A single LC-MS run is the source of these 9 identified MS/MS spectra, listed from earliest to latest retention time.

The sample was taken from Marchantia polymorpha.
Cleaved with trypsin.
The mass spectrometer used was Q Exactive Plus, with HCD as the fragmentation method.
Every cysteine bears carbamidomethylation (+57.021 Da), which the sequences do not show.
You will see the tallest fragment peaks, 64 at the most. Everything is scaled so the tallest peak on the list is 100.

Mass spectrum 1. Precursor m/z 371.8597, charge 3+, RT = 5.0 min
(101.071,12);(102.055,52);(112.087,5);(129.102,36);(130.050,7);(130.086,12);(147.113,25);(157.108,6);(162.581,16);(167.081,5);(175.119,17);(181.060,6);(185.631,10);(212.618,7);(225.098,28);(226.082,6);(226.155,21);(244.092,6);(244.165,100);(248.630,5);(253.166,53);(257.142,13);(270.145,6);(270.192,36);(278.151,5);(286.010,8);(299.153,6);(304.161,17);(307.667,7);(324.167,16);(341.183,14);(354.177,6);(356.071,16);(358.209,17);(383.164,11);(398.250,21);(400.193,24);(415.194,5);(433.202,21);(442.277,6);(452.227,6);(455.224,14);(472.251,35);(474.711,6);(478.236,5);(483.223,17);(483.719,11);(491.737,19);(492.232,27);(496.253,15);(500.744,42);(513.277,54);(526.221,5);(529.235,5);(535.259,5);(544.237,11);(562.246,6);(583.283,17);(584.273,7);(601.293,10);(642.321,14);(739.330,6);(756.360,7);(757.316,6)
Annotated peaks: imm Q = 101.071, imm E = 102.055, imm R-NH3 = 112.087, y_1-H2O = 129.102, y_1-NH3 = 130.086, y_1 = 147.113, y_2-H2O = 226.155, QD internal = 244.092, y_2 = 244.165, b_4-NH3++ = 248.630, b_2-NH3 = 253.166, b_4++ = 257.142, b_2 = 270.192, y_3-NH3 = 341.183, y_3 = 358.209, b_3 = 398.250, RQD internal = 400.193, y_4-NH3 = 455.224, y_4 = 472.251, y_8-H2O++ = 491.737, y_8-NH3++ = 492.232, b_4-NH3 = 496.253, y_8++ = 500.744, b_4 = 513.277, RQDE internal = 529.235, y_5-H2O = 583.283, y_5-NH3 = 584.273, y_5 = 601.293, b_5 = 642.321, b_6-NH3 = 739.330, b_6 = 756.360
Best match: LRQDENNPK (99%)

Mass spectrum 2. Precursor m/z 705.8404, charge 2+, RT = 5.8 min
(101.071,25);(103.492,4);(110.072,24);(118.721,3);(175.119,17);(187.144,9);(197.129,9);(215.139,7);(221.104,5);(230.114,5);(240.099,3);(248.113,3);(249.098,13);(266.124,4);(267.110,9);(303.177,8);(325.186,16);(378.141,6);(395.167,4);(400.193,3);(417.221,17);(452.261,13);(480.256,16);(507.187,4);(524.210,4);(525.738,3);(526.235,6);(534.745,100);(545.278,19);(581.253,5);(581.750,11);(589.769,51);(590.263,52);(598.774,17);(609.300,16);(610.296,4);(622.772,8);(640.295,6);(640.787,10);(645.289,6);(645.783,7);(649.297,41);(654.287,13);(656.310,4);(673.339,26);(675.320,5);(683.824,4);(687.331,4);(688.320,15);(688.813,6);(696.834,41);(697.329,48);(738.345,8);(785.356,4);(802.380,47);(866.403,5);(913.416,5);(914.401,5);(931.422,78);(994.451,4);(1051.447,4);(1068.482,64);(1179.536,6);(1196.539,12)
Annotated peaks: imm Q = 101.071, imm H = 110.072, y_1 = 175.119, a_2 = 187.144, b_2-H2O = 197.129, b_2 = 215.139, TQ internal = 230.114, HE-H2O internal = 249.098, QH internal = 266.124, HE internal = 267.110, y_2 = 303.177, b_3-H2O = 325.186, QHE internal = 395.167, y_3-NH3 = 400.193, y_3 = 417.221, a_4 = 452.261, b_4 = 480.256, QHEE internal = 524.210, y_8-H2O++ = 525.738, y_8-NH3++ = 526.235, y_8++ = 534.745, y_4 = 545.278, y_9-H2O++ = 589.769, y_9-NH3++ = 590.263, y_9++ = 598.774, b_5 = 609.300, y_10-H2O++ = 640.295, y_10-NH3++ = 640.787, y_10++ = 649.297, y_5-NH3 = 656.310, y_5 = 673.339, precursor-H2O++ = 696.834, precursor-NH3++ = 697.329, b_6 = 738.345, y_6-NH3 = 785.356, y_6 = 802.380, b_7 = 866.403, y_7-H2O = 913.416, y_7-NH3 = 914.401, y_7 = 931.422, b_8 = 994.451, y_8-NH3 = 1051.447, y_8 = 1068.482, y_9 = 1196.539
Best match: LTQHEEQQNQR (99%)

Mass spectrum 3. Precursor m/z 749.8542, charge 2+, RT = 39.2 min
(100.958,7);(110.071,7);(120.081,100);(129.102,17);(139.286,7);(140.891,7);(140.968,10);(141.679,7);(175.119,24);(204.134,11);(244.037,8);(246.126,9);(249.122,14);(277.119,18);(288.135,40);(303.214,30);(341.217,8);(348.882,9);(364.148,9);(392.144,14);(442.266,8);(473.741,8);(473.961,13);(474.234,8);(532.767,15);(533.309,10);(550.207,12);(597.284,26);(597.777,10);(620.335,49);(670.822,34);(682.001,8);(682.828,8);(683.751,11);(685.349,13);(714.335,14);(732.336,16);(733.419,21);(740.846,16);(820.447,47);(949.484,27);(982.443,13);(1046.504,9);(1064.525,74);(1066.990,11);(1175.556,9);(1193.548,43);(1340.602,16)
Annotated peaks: imm F = 120.081, y_1 = 175.119, FE-CO internal = 249.122, FE internal = 277.119, b_3-H2O = 288.135, y_2 = 303.214, SFE internal = 364.148, FED internal = 392.144, y_9++ = 532.767, y_4 = 533.309, b_5 = 550.207, y_10++ = 597.284, y_5 = 620.335, y_11++ = 670.822, y_12++ = 714.335, y_6 = 733.419, precursor-H2O++ = 740.846, y_7 = 820.447, y_8 = 949.484, y_9-H2O = 1046.504, y_9 = 1064.525, y_10-H2O = 1175.556, y_10 = 1193.548
Best match: ASFEDESLSTEKR (99%)

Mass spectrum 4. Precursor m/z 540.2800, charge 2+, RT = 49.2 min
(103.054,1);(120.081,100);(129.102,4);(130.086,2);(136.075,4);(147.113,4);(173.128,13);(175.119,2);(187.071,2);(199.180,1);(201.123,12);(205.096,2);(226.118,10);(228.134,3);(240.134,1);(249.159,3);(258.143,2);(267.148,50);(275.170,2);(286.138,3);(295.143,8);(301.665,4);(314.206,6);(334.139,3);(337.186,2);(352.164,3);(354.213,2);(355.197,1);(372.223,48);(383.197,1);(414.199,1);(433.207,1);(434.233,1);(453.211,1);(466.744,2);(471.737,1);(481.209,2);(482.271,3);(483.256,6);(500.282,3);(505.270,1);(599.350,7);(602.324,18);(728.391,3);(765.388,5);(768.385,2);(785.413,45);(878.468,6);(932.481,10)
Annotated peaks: imm F = 120.081, y_1-H2O = 129.102, y_1-NH3 = 130.086, y_1 = 147.113, GE internal = 187.071, FG internal = 205.096, QP internal = 226.118, VQ internal = 228.134, y_2-NH3 = 258.143, a_2 = 267.148, y_2 = 275.170, GEV internal = 286.138, b_2 = 295.143, FGE internal = 334.139, b_3 = 352.164, y_3-H2O = 354.213, y_3-NH3 = 355.197, y_3 = 372.223, GEVQ internal = 414.199, FGEV internal = 433.207, a_4 = 453.211, y_8++ = 466.744, b_4 = 481.209, y_4-H2O = 482.271, y_4-NH3 = 483.256, y_4 = 500.282, y_5 = 599.350, y_6 = 728.391, y_7-NH3 = 768.385, y_7 = 785.413, y_8 = 932.481
Best match: FFGEVQPQK (99%)

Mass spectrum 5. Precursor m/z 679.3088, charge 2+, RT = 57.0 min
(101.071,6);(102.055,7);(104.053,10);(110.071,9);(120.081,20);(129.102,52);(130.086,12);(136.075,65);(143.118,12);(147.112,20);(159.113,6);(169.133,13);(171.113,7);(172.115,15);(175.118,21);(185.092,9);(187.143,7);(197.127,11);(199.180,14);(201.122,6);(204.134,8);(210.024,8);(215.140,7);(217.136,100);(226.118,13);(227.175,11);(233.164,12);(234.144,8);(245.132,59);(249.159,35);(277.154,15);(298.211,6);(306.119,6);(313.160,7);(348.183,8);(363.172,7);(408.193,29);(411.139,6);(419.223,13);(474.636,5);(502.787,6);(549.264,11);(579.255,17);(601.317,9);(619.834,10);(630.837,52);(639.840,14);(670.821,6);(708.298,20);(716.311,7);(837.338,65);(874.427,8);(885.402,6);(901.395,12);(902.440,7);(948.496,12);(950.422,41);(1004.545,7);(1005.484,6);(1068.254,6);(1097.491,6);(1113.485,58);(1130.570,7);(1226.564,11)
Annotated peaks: imm E = 102.055, imm M = 104.053, y_1-H2O = 129.102, y_1-NH3 = 130.086, imm Y = 136.075, y_1 = 147.112, a_2 = 217.136, y_2 = 234.144, b_2 = 245.132, LY-CO internal = 249.159, LY internal = 277.154, y_3 = 348.183, b_3 = 408.193, y_4 = 419.223, y_5 = 579.255, y_6 = 708.298, y_7 = 837.338, y_8 = 950.422, y_9 = 1113.485, y_10 = 1226.564
Best match: MLYIEECANSK (99%)

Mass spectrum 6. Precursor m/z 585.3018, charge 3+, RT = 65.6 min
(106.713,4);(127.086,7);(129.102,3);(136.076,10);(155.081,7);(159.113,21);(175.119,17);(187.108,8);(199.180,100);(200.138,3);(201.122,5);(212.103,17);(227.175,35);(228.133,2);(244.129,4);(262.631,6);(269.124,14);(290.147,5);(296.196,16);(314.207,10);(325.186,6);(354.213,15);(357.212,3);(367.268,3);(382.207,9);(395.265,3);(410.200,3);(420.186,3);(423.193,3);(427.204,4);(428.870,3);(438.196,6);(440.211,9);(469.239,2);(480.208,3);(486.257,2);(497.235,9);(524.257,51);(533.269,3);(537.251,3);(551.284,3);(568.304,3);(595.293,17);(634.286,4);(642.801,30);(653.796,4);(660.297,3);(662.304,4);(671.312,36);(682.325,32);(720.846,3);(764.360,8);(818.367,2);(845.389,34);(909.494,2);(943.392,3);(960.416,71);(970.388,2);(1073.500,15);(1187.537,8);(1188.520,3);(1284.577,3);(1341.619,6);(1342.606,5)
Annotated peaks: GP-CO internal = 127.086, imm Y = 136.076, GP internal = 155.081, SV-CO internal = 159.113, y_1 = 175.119, SV internal = 187.108, a_2 = 199.180, NI-CO internal = 200.138, IS internal = 201.122, PN internal = 212.103, b_2 = 227.175, NI internal = 228.133, SVG internal = 244.129, y_4++ = 262.631, GPN internal = 269.124, y_2 = 290.147, b_3-H2O = 296.196, b_3 = 314.207, PNI internal = 325.186, ISVG internal = 357.212, GPNI internal = 382.207, b_4-H2O = 395.265, y_3 = 427.204, PNID internal = 440.211, y_4 = 524.257, y_9++ = 537.251, y_5 = 595.293, y_11-NH3++ = 634.286, y_11++ = 642.801, y_12-H2O++ = 662.304, y_12++ = 671.312, y_6 = 682.325, y_13++ = 720.846, y_14++ = 764.360, y_7 = 845.389, b_9 = 909.494, y_8-NH3 = 943.392, y_8 = 960.416, y_9 = 1073.500, y_10 = 1187.537, y_12 = 1341.619
Best match: IISVGPNIDYSAPHDR (99%)

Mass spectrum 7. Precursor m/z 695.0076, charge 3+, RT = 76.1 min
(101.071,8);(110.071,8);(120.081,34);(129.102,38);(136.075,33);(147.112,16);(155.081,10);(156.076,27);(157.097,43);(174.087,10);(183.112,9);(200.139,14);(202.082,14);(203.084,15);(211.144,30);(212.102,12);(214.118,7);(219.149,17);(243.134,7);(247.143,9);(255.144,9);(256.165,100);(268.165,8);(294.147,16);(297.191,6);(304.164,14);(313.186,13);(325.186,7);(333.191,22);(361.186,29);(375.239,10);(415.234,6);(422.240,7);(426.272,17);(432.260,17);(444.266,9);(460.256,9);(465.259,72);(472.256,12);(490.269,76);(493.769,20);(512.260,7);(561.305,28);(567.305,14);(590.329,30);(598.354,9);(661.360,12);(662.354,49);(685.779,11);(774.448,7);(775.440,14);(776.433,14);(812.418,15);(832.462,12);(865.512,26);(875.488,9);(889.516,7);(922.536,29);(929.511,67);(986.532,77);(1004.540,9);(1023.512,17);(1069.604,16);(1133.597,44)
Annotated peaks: imm Q = 101.071, imm F = 120.081, y_1-H2O = 129.102, y_1 = 147.112, a_2 = 174.087, b_2 = 202.082, y_4++ = 247.143, y_3 = 422.240, y_5 = 590.329, y_7 = 776.433, y_8 = 889.516
Best match: NSSGDGDKSQFALSVPAFQK (90%)

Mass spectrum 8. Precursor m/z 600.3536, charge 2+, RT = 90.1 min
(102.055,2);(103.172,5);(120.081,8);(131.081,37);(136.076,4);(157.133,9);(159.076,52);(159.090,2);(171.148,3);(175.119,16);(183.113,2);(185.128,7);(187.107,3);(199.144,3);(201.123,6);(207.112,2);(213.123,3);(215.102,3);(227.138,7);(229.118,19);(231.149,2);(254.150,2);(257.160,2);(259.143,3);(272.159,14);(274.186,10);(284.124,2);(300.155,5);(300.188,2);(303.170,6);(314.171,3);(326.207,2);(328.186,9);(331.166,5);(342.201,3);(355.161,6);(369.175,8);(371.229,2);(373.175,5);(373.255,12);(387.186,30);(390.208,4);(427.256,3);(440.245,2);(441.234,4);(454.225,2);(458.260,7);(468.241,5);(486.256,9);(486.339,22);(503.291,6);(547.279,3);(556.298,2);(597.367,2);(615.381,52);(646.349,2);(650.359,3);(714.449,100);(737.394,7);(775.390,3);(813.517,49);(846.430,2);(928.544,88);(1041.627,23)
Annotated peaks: imm E = 102.055, a_2 = 131.081, b_2 = 159.076, VV-CO internal = 171.148, y_1 = 175.119, DV-CO internal = 187.107, VV internal = 199.144, LD-CO internal = 201.123, DV internal = 215.102, LD internal = 229.118, b_3-H2O = 254.150, y_2-NH3 = 257.160, b_3 = 272.159, y_2 = 274.186, ALD internal = 300.155, LDV internal = 328.186, VEL internal = 342.201, b_4-H2O = 369.175, y_3 = 373.255, b_4 = 387.186, a_5 = 458.260, b_5-H2O = 468.241, b_5 = 486.256, y_4 = 486.339, y_5-H2O = 597.367, y_5 = 615.381, y_6 = 714.449, y_7 = 813.517, y_8 = 928.544, y_9 = 1041.627
Best match: SALDVVELVVR (99%)
Probably mixed in: ALELYDEDISFLTNR, charge 3, m/z 600.30; its peaks: b_2 = 185.128, b_3 = 314.171, y_3 = 390.208, b_4 = 427.256, y_4 = 503.291, y_5 = 650.359, y_6 = 737.394

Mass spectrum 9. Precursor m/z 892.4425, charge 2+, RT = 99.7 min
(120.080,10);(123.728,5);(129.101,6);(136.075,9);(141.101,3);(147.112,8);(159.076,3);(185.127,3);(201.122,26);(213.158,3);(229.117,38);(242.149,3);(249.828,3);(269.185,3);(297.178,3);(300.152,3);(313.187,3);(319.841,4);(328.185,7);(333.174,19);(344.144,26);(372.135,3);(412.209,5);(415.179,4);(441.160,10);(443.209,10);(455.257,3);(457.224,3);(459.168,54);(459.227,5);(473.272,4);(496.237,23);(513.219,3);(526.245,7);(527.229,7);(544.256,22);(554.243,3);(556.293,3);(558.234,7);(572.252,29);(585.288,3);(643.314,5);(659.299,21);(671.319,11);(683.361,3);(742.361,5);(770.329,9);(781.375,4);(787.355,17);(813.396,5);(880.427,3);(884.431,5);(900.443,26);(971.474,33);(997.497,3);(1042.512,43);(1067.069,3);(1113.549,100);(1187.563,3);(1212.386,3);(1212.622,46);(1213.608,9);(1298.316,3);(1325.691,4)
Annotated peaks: y_1-H2O = 129.101, imm Y = 136.075, y_1 = 147.112, AL internal = 185.127, a_2 = 201.122, LV internal = 213.158, b_2 = 229.117, LQ internal = 242.149, ALQ internal = 313.187, DLV internal = 328.185, y_3 = 333.174, b_3 = 344.144, b_4-H2O = 441.160, DDLV internal = 443.209, LDDL internal = 457.224, b_4 = 459.168, y_4 = 496.237, a_5 = 544.256, b_5-H2O = 554.243, b_5 = 572.252, y_5 = 659.299, b_6 = 671.319, b_7 = 742.361, y_6-NH3 = 770.329, y_6 = 787.355, b_8 = 813.396, b_9 = 884.431, y_7 = 900.443, y_8 = 971.474, y_9 = 1042.512, y_10 = 1113.549, y_11 = 1212.622, y_12 = 1325.691
Best match: DLDDLVAAALQYYGEK (99%)